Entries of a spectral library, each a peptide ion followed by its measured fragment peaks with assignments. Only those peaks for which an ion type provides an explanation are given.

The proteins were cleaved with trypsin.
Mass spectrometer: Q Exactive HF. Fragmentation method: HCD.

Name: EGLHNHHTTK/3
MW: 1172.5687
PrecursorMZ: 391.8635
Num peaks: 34
102.055 8 a1
110.072 100 imm. H
129.102 29 y1-H2O
130.086 22 y1-NH3
147.113 18 y1
169.061 5 b2-H2O
187.072 3 b2
203.103 2 TT internal
221.103 3 HT-H2O internal
224.114 4 HN-CO internal
230.150 2 y2-H2O
234.632 5 y4-H2O++
239.114 7 HT internal
243.637 13 y4++
248.160 7 y2
252.109 11 HN internal
275.125 3 HH internal
312.166 3 y5++
340.160 3 HTT internal
349.209 8 y3
369.188 3 y6++
385.860 8 parent-H2O+++
389.168 2 HNH internal
404.186 4 b7-H2O++
419.203 7 b4-H2O
428.712 3 y7-H2O++
429.209 2 y7-NH3++
437.719 6 y7++
454.709 3 b8-H2O++
468.258 3 y4-H2O
486.268 4 y4
514.243 2 b9++
533.247 10 b5-H2O
670.305 8 b6-H2O
Confidence: 0.99

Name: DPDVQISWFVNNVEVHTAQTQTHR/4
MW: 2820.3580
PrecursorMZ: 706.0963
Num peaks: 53
101.071 5 imm. Q
110.071 17 imm. H
120.081 100 imm. F
159.091 54 imm. W
175.119 17 y1
185.092 11 a2
186.123 4 VN-CO internal
213.087 17 b2
214.119 10 VN internal
214.154 11 QI-CO internal
228.134 5 VQ internal
229.093 16 NN internal
237.134 4 VH internal
242.150 4 QI internal
246.123 6 SW-CO internal
274.118 10 SW internal
312.154 5 PDV internal
328.113 30 b3
328.160 12 VNN internal
343.160 7 DVQ internal
399.187 7 a4
413.226 6 y3
427.181 14 b4
457.202 6 NNVE internal
531.266 8 y9-H2O++
540.269 13 y9++
553.298 8 PDVQI internal
555.239 16 b5
589.804 6 y10++
642.333 8 y5
645.320 7 y11-H2O++
654.326 10 y11++
668.324 14 b6
703.859 9 y12++
737.344 9 b7-H2O
752.371 4 y6-H2O
755.355 11 b7
760.881 9 y13++
770.387 9 y6
808.898 4 y14-H2O++
809.391 12 y14-NH3++
817.902 26 y14++
841.426 17 y7
858.927 7 y15-NH3++
867.436 17 y15++
923.428 9 b8-H2O
932.459 6 y16-NH3++
940.970 8 y16++
942.470 28 y8
1079.532 22 y9
1088.503 6 b9
1178.602 7 y10
1307.643 7 y11
Confidence: 0.98

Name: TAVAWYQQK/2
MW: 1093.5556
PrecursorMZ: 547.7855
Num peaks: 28
101.071 24 imm. Q
129.102 46 y1-H2O
130.086 7 y1-NH3
136.076 36 imm. Y
143.118 20 AV-CO internal
145.097 85 a2
147.112 12 y1
159.091 26 imm. W
171.113 17 AV internal
173.092 100 b2
257.124 4 QQ internal
257.161 12 y2-H2O
258.123 15 AW internal
258.145 10 y2-NH3
272.160 23 b3
275.171 14 y2
292.128 10 YQ internal
325.187 12 b4-H2O
343.200 5 b4
368.178 6 y5-NH3++
385.219 15 y3-H2O
386.202 17 y3-NH3
403.231 7 y3
421.186 4 AWY internal
566.293 24 y4
752.369 22 y5
823.408 35 y6
922.478 16 y7
Confidence: 0.99

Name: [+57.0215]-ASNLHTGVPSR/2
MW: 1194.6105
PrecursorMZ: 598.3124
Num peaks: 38
101.071 95 a1
110.072 62 imm. H
158.092 12 y1-NH3
175.119 50 y1
184.072 11 SN-H2O internal
185.092 8 PS internal
188.103 11 a2
198.087 21 b2-H2O
202.082 17 SN internal
216.098 22 b2
239.114 13 HT internal
251.150 11 LH internal
262.152 8 y2
312.130 39 b3-H2O
330.141 46 b3
342.177 27 y3-NH3
359.204 68 y3
368.198 41 y7-H2O++
377.204 31 y7++
395.206 12 HTGV internal
415.229 8 a4
424.740 9 y8-H2O++
443.224 25 b4
515.294 62 y5
525.277 8 y10-H2O++
534.283 16 y10++
580.285 18 b5
589.309 17 parent-H2O++
589.807 20 parent-H2O++ isotope
616.342 92 y6
681.336 8 b6
735.390 15 y7-H2O
738.358 9 b7
753.401 100 y7
837.416 11 b8
866.484 27 y8
980.530 26 y9
1067.561 14 y10
Confidence: 0.90

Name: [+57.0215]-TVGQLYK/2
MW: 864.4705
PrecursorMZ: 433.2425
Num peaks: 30
101.071 8 imm. Q
129.102 35 y1-H2O
130.086 19 y1-NH3
131.082 77 a1
136.076 25 imm. Y
147.113 34 y1
157.097 3 VG internal
158.092 39 GQ-CO internal
186.087 61 GQ internal
230.150 100 a2
240.135 3 b2-H2O
249.159 7 LY-CO internal
258.144 10 b2
277.155 2 LY internal
285.155 12 VGQ internal
292.166 8 y2-H2O
299.171 49 GQL internal
310.176 48 y2
315.167 2 b3
354.208 2 y6++
398.239 3 VGQL internal
423.260 18 y3
443.223 4 b4
462.235 4 GQLY internal
533.305 3 y4-H2O
534.294 3 y4-NH3
551.317 3 y4
591.313 4 y5-NH3
608.340 95 y5
707.409 20 y6
Confidence: 0.90